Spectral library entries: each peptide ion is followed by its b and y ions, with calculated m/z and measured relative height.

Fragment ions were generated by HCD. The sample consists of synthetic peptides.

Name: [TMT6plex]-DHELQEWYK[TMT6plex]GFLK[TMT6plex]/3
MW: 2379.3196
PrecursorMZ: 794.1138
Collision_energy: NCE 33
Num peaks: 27
306.1530 5 b3++
345.1971 100 b1
376.2757 71 y1
426.7243 7 b5++
482.2561 22 b2
489.3598 26 y2
491.2456 10 b6++
525.8574 7 y5++
607.3891 17 y6++
611.2986 40 b3
636.4282 10 y3
693.4497 38 y4
700.4288 17 y7++
724.3827 29 b4
764.9500 8 y8++
828.9793 6 y9++
844.4459 13 b9++
852.4413 19 b5
885.5214 16 y10++
946.4908 7 b11++
950.0427 7 y11++
981.4839 21 b6
1018.5721 9 y12++
1050.7075 8 y5
1167.5632 8 b7
1213.7709 10 y6
1330.6266 5 b8

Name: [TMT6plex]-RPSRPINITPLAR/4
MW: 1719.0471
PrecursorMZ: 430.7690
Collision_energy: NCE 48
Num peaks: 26
175.1190 100 y1
193.6393 16 b1++
228.6501 7 y4++
242.1657 2 b2++
242.8239 3 b4+++
246.1561 36 y2
275.1748 5 b5+++
285.6817 5 b3++
312.8695 5 b6+++
350.8839 36 b7+++
359.2401 36 y3
363.7322 6 b4++
386.2713 13 b1
388.5785 4 b8+++
412.2586 24 b5++
456.2929 83 y4
468.8007 10 b6++
483.3241 2 b2
525.8221 36 b7++
557.3406 7 y5
570.3561 7 b3
582.3641 1 b8++
632.8880 1 b9++
667.8988 1 y12++
670.4246 2 y6
784.4676 1 y7

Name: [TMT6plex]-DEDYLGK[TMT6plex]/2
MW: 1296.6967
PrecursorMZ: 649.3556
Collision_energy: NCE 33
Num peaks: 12
345.1971 98 b1
376.2757 19 y1
433.2972 43 y2
474.2397 18 b2
546.3813 22 y3
589.2667 100 b3
709.4446 79 y4
752.3300 19 b4
824.4716 16 y5
865.4141 18 b5
922.4355 7 b6
953.5141 46 y6

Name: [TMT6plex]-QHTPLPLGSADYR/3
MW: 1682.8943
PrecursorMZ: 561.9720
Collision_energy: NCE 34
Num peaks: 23
175.1190 9 y1
248.1475 14 b2++
298.6713 40 b3++
338.1823 100 y2
347.1977 15 b4++
358.2288 15 b1
403.7397 44 b5++
439.7220 33 y8++
452.2661 8 b6++
453.2092 2 y3
495.2877 27 b2
524.2463 2 y4
537.3189 2 b8++
544.7904 1 y10++
596.3354 49 b3
611.2784 7 y5
668.2998 59 y6
693.3881 2 b4
781.3839 27 y7
806.4722 28 b5
878.4366 88 y8
991.5208 4 y9
1088.5735 9 y10

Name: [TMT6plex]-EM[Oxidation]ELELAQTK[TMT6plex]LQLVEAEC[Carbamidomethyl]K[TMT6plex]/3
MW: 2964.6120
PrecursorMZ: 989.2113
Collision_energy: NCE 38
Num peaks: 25
359.2128 98 b1
376.2757 89 y1
536.3064 96 y2
635.2908 21 b3
665.3490 57 y3
736.3861 91 y4
824.4550 44 b10++
838.4945 21 y10++
865.4287 100 y5
877.4175 48 b5
880.9971 12 b11++
889.0183 32 y11++
945.0264 40 b12++
953.0476 18 y12++
964.4971 100 y6
988.5662 42 y13++
990.5015 17 b6
1001.5684 30 b13++
1045.1082 34 y14++
1077.5812 67 y7
1109.6295 15 y15++
1166.1715 15 y16++
1205.6398 47 y8
1230.6929 14 y17++
1318.7238 32 y9

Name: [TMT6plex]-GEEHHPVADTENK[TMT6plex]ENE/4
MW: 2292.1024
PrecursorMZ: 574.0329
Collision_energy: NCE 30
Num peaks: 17
148.0604 38 y1
262.1034 24 y2
401.1982 13 b9+++
410.2010 83 b5++
434.8807 15 b10+++
508.2616 60 b7++
543.7802 35 b8++
545.2769 46 b3
601.2936 79 b9++
634.9952 53 b13+++
651.8174 35 b10++
678.0094 45 b14+++
682.3358 100 b4
716.0237 20 b15+++
716.3387 64 b11++
773.3602 13 b12++
819.3947 72 b5

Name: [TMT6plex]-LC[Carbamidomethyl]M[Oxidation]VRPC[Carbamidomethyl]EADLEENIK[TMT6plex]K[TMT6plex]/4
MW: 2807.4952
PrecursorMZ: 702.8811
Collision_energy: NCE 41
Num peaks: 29
343.2543 53 b1
367.2704 11 y2++
376.2757 88 y1
423.8125 17 y3++
453.2486 6 b5++
480.8340 35 y4++
503.2849 49 b2
545.3552 31 y5++
609.8765 20 y6++
635.3448 6 y12+++
646.3116 2 b8++
650.3203 12 b3
666.4186 56 y7++
687.3785 100 y13+++
720.4014 11 y14+++
723.9321 20 y8++
733.5336 23 y2
749.3887 5 b4
759.4506 25 y9++
811.7495 2 b16+++
823.9719 10 y10++
846.6177 6 y3
903.9872 9 y11++
952.5136 31 y12++
960.6606 6 y4
1002.5426 2 b6
1030.5642 9 y13++
1089.7032 6 y5
1217.1206 35 b16++

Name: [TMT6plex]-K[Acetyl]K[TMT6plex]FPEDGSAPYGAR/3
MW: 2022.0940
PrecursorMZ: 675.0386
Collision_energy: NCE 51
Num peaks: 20
175.1190 100 y1
246.1561 14 y2
282.1505 2 y5++
303.1775 17 y3
361.1850 15 y7++
379.2704 32 b2++
400.2757 86 b1
452.8047 21 b3++
466.2408 10 y4
563.2936 24 y5
565.8524 9 b5++
623.3658 23 b6++
634.3307 9 y6
651.8765 10 b7++
695.3926 6 b8++
721.3628 4 y7
757.5336 5 b2
778.3842 42 y8
893.4112 5 y9
1119.5065 4 y11

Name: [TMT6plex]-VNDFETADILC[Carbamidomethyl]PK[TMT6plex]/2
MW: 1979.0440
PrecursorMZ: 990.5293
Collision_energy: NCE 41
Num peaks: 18
329.2386 34 b1
376.2757 36 y1
443.2816 19 b2
473.3285 99 y2
558.3085 100 b3
633.3591 29 y3
705.3769 21 b4
746.4432 9 y4
834.4195 35 b5
859.5273 7 y5
935.4672 14 b6
974.5542 3 y6
1006.5043 9 b7
1045.5913 2 y7
1121.5312 79 b8
1146.6390 2 y8
1234.6154 9 b9
1347.6993 4 b10

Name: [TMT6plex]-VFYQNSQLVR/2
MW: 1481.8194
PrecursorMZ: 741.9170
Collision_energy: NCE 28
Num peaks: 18
175.1190 63 y1
274.1874 5 y2
329.2386 100 b1
387.2714 5 y3
476.3070 39 b2
515.3300 5 y4
602.3621 7 y5
639.3704 18 b3
716.4050 12 y6
767.4290 22 b4
844.4636 15 y7
881.4719 10 b5
968.5039 7 b6
1007.5269 21 y8
1096.5625 13 b7
1154.5953 56 y9
1209.6465 12 b8
1308.7150 10 b9

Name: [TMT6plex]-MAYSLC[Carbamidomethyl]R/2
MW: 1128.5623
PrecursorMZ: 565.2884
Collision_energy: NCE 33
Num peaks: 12
175.1190 100 y1
335.1496 8 y2
361.2107 43 b1
432.2478 27 b2
448.2337 4 y3
535.2657 10 y4
595.3112 24 b3
682.3431 42 b4
698.3290 11 y5
769.3661 22 y6
795.4272 27 b5
955.4579 10 b6